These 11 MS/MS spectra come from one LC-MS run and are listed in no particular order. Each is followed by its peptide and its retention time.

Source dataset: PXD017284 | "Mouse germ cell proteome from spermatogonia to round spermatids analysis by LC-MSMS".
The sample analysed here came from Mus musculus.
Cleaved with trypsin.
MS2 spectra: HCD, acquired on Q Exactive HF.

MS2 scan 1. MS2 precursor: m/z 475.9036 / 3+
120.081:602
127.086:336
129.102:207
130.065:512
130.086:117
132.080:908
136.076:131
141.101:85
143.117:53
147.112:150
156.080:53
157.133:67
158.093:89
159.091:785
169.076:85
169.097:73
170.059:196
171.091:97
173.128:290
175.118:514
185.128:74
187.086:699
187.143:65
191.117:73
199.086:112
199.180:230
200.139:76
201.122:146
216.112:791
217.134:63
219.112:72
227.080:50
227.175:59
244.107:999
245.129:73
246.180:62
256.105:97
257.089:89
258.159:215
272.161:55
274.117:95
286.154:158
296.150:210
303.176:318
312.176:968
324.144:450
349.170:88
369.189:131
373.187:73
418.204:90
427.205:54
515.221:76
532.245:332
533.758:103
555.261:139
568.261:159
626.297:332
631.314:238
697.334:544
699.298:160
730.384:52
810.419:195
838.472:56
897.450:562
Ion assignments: 175.118: y1, 312.176: y2, 427.205: y3, 555.261: y4, 626.297: y5, 697.334: y6, 349.170: y6^2, 810.419: y7, 897.450: y8, 244.107: b2, 158.093: y1-NH3, 533.758: y9-NH3^2, 216.112: a2, 157.133: internal LA-CO, 173.128: internal SL-CO, 185.128: internal LA, 201.122: internal SL, 256.105: internal WS-H2O, 258.159: internal WV-CO, 272.161: internal SLA, 274.117: internal WS, 286.154: internal WV, 373.187: internal VWS, 159.091: immonium W
Leading candidate: GWVWSLAAQDHR
P(correct): 98%
Eluted at 64.2 min

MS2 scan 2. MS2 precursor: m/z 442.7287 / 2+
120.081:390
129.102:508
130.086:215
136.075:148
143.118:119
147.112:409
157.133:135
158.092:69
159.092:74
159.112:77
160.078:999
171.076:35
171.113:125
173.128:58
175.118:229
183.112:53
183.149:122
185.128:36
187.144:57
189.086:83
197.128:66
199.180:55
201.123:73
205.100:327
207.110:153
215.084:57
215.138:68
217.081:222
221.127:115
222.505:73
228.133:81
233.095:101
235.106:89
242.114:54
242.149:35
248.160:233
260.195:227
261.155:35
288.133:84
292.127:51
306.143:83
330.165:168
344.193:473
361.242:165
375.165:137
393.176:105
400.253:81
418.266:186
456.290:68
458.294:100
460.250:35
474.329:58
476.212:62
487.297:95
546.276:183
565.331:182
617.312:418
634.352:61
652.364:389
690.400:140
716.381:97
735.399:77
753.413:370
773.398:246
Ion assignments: 147.112: y1, 260.195: y2, 361.242: y3, 418.266: y4, 565.331: y5, 652.364: y6, 753.413: y7, 233.095: b2, 129.102: y1-H2O, 130.086: y1-NH3, 400.253: y4-H2O, 201.123: y4-NH3^2, 634.352: y6-H2O, 735.399: y7-H2O, 215.084: b2-H2O, 205.100: a2, 292.127: a3, 288.133: internal FGT-H2O, 306.143: internal FGT, 393.176: internal TSFG, 120.081: immonium F
Leading candidate: MTSFGTLK
P(correct): 99%
Eluted at 38.5 min

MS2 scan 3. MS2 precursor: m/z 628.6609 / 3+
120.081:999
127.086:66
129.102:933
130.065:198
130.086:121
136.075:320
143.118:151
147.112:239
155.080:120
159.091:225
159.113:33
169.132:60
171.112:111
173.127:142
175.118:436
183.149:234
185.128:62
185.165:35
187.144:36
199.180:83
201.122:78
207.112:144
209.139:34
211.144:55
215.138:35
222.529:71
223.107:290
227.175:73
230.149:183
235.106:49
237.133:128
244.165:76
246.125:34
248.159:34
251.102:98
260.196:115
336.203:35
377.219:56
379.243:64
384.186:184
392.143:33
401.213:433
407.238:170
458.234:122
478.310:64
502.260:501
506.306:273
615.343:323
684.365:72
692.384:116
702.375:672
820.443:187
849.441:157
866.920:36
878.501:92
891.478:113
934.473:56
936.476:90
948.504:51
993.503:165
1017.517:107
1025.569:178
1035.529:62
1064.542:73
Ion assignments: 175.118: y1, 401.213: y3, 502.260: y4, 615.343: y5, 702.375: y6, 849.441: y7, 936.476: y8, 993.503: y9, 1064.542: y10, 171.112: b2, 407.238: b4, 506.306: b5, 692.384: b6, 820.443: b7, 891.478: b8, 948.504: b9, 1035.529: b10, 384.186: y3-NH3, 684.365: y6-H2O, 1017.517: b10-H2O, 143.118: a2, 379.243: a4, 478.310: a5, 173.127: internal SL-CO, 187.144: internal LT-CO, 201.122: internal SL, 207.112: internal SF-CO, 209.139: internal VH-CO, 215.138: internal LT, 235.106: internal SF, 237.133: internal VH, 336.203: internal VHV, 120.081: immonium F, 159.091: immonium W
Leading candidate: GLVHVWQAGSFSLTPER
P(correct): 99%
Eluted at 70.7 min

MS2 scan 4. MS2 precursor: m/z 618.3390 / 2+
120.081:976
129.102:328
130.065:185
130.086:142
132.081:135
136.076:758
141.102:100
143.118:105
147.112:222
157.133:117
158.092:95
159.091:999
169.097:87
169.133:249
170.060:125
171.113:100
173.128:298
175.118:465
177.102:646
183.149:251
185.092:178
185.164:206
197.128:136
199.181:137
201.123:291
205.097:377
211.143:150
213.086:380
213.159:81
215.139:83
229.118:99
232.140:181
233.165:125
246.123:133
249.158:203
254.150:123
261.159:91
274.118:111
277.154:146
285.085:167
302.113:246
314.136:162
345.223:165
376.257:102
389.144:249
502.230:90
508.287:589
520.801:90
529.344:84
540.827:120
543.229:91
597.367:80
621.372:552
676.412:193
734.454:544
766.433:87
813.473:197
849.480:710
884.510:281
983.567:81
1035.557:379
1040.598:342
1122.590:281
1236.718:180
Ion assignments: 175.118: y1, 232.140: y2, 345.223: y3, 508.287: y4, 621.372: y5, 734.454: y6, 849.480: y7, 1035.557: y8, 1122.590: y9, 201.123: b2, 502.230: b4, 158.092: y1-NH3, 173.128: a2, 143.118: internal LG-CO, 171.113: internal LG, 229.118: internal DL, 246.123: internal SW-CO, 249.158: internal IY-CO, 274.118: internal SW, 277.154: internal IY, 302.113: internal WD, 389.144: internal SWD, 136.076: immonium Y, 159.091: immonium W
Leading candidate: LSWDLIYLGR
P(correct): 99%
Eluted at 81.0 min

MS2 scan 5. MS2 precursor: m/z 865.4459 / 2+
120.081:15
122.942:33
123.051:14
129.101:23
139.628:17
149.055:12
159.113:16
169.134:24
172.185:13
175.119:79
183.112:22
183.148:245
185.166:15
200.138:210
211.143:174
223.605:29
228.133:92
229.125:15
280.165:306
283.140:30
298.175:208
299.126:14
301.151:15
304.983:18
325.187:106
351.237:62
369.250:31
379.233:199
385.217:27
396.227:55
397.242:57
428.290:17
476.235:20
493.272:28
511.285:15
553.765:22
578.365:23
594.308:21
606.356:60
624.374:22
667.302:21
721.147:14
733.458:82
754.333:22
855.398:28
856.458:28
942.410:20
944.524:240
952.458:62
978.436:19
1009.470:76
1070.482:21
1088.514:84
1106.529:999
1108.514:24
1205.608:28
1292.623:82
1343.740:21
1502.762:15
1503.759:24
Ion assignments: 594.308: y6, 855.398: y9, 952.458: y10, 1009.470: y11, 1106.529: y12, 553.765: y12^2, 1205.608: y13, 1292.623: y14, 1502.762: y16, 228.133: b2, 325.187: b3, 624.374: b6, 129.101: y1-H2O, 476.235: y5-NH3, 1088.514: y12-H2O, 606.356: b6-H2O, 944.524: b10-H2O, 200.138: a2, 856.458: precursor-H2O^2, 183.148: internal LP-CO, 211.143: internal LP, 280.165: internal PIS-H2O, 298.175: internal PIS, 397.242: internal PISV, 1503.759: y16 isotope
Leading candidate: NLPISVPGPSSSTASTSK
P(correct): 99%
Eluted at 49.4 min

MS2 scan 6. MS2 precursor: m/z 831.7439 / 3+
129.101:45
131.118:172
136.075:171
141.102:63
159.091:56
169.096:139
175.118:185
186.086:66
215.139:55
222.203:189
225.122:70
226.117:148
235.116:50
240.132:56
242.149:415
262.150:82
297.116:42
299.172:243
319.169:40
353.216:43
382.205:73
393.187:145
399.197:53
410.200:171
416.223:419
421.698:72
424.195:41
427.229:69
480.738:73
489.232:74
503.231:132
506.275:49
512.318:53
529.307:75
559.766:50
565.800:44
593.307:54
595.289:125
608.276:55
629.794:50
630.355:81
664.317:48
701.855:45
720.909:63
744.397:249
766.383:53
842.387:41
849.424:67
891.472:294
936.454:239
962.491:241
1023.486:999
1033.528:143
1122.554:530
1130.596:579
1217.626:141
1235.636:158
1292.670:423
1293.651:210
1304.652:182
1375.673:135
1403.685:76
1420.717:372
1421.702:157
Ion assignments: 175.118: y1, 319.169: y3, 416.223: y4, 529.307: y5, 630.355: y6, 744.397: y7, 891.472: y8, 962.491: y9, 1033.528: y10, 1130.596: y11, 565.800: y11^2, 1217.626: y12, 1304.652: y13, 1375.673: y14, 608.276: b6, 842.387: b8, 421.698: b8^2, 503.231: b9^2, 559.766: b10^2, 595.289: b11^2, 399.197: y4-NH3, 629.794: b12-H2O^2, 1122.554: b22-H2O^2, 141.102: internal PA-CO, 169.096: internal PA, 215.139: internal TL, 226.117: internal PQ, 235.116: internal PH, 240.132: internal PAA, 136.075: immonium Y
Leading candidate: ASPQHSPHYLASSPAAFNTLPSGR
P(correct): 98%
Another precursor seems to contribute: LQQGLVSSQQSLMSR, charge 2, m/z 831.43; its peaks: 242.149: b2, 262.150: y2, 393.187: y3, 427.229: b4, 506.275: y4, 593.307: y5, 849.424: y7, 936.454: y8, 1023.486: y9, 1235.636: y11, 1420.717: y13
Eluted at 46.6 min

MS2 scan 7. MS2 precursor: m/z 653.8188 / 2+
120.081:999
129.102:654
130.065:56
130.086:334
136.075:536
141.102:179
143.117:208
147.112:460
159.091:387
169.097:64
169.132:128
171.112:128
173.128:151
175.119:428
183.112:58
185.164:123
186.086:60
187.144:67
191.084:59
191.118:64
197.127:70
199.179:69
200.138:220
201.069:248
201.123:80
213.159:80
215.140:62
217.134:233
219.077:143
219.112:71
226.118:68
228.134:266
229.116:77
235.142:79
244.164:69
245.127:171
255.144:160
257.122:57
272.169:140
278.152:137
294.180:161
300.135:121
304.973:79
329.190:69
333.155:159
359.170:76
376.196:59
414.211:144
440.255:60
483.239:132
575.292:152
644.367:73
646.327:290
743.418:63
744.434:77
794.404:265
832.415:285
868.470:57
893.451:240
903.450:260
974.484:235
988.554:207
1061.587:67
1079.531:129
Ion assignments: 175.119: y1, 272.169: y2, 575.292: y5, 646.327: y6, 832.415: y7, 903.450: y8, 974.484: y9, 333.155: b3, 255.144: y2-NH3, 257.122: internal GQA, 300.135: internal AMP, 359.170: internal WAT, 120.081: immonium F, 159.091: immonium W
Leading candidate: FGQAAWATAMPR
P(correct): 99%
Eluted at 58.9 min

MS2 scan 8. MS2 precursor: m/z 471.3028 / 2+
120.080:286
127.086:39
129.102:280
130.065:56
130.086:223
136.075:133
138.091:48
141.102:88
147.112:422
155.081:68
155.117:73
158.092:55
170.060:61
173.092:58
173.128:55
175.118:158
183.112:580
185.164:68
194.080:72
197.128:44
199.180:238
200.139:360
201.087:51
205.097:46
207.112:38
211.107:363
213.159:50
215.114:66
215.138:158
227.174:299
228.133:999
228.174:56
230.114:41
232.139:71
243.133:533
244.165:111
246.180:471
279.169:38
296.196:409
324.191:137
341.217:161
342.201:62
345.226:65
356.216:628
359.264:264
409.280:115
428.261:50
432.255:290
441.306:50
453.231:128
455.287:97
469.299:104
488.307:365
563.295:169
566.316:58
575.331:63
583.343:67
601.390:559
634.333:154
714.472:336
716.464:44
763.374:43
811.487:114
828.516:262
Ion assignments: 147.112: y1, 246.180: y2, 359.264: y3, 488.307: y4, 601.390: y5, 714.472: y6, 828.516: y7, 228.133: b2, 341.217: b3, 583.343: b5, 129.102: y1-H2O, 130.086: y1-NH3, 811.487: y7-NH3, 211.107: b2-NH3, 324.191: b3-NH3, 566.316: b5-NH3, 200.139: a2, 185.164: internal IV-CO, 199.180: internal IL-CO, 213.159: internal IV, 215.138: internal LE-CO, 227.174: internal IL, 243.133: internal LE, 342.201: internal EIV, 356.216: internal ILE, 455.287: internal LEIV, 469.299: internal ILEI
Leading candidate: LNILEIVK
P(correct): 99%
Eluted at 74.8 min

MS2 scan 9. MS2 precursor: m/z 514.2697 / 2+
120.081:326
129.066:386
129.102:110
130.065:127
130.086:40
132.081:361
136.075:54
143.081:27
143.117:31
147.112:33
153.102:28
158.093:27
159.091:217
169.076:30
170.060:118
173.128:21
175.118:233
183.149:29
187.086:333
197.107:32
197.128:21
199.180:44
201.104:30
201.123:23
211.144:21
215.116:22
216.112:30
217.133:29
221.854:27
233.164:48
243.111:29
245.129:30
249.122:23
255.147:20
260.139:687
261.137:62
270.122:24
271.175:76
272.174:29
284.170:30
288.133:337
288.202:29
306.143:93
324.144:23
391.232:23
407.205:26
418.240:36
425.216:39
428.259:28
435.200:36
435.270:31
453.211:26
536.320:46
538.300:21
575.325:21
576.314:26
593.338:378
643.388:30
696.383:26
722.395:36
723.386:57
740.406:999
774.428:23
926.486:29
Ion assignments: 175.118: y1, 288.202: y2, 435.270: y3, 536.320: y4, 593.338: y5, 740.406: y6, 926.486: y7, 288.133: b2, 435.200: b3, 158.093: y1-NH3, 271.175: y2-NH3, 418.240: y3-NH3, 575.325: y5-H2O, 576.314: y5-NH3, 722.395: y6-H2O, 723.386: y6-NH3, 270.122: b2-H2O, 260.139: a2, 407.205: a3, 249.122: internal TF, 306.143: internal FGT, 453.211: internal FGTF, 120.081: immonium F, 159.091: immonium W
Leading candidate: TWFGTFIR
P(correct): 99%
Eluted at 76.5 min

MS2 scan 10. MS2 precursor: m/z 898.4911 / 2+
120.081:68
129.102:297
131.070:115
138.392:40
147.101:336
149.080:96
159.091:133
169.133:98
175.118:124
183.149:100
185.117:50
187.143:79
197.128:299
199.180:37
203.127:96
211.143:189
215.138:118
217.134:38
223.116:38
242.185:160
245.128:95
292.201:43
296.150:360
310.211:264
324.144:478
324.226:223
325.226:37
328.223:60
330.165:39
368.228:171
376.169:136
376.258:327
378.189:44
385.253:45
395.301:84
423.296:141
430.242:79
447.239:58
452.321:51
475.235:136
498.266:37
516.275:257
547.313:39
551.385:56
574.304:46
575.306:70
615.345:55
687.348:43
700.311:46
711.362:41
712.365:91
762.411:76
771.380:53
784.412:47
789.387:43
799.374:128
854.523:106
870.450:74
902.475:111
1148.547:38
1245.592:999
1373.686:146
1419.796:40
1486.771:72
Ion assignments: 175.118: y1, 430.242: y4, 789.387: y7, 902.475: y8, 1148.547: y10, 1245.592: y11, 1373.686: y12, 687.348: y12^2, 1486.771: y13, 197.128: b2, 310.211: b3, 423.296: b4, 551.385: b5, 771.380: y7-H2O, 292.201: b3-H2O, 169.133: a2, 395.301: a4, 324.226: internal PIL, 452.321: internal PILK
Leading candidate: VPILKPMDLMVEASPR
P(correct): 99%
Eluted at 74.8 min

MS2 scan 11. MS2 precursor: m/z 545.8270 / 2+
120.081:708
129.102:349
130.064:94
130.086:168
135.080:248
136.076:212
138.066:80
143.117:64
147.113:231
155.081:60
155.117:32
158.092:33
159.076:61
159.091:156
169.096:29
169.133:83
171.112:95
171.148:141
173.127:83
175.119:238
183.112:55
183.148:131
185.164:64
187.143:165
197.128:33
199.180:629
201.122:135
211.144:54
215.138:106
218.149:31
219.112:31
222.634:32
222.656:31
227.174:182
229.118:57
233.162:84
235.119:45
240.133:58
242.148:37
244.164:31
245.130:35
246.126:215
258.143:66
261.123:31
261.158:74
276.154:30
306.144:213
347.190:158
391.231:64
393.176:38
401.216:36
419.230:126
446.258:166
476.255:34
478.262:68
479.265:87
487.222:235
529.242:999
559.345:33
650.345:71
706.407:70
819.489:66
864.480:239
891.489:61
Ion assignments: 147.113: y1, 276.154: y2, 347.190: y3, 446.258: y4, 559.345: y5, 706.407: y6, 864.480: y8, 227.174: b2, 129.102: y1-H2O, 130.086: y1-NH3, 258.143: y2-H2O, 199.180: a2, 306.144: internal SAF, 419.230: internal LSAF, 120.081: immonium F
Leading candidate: LLSAFIVAEK
P(correct): 99%
Eluted at 65.3 min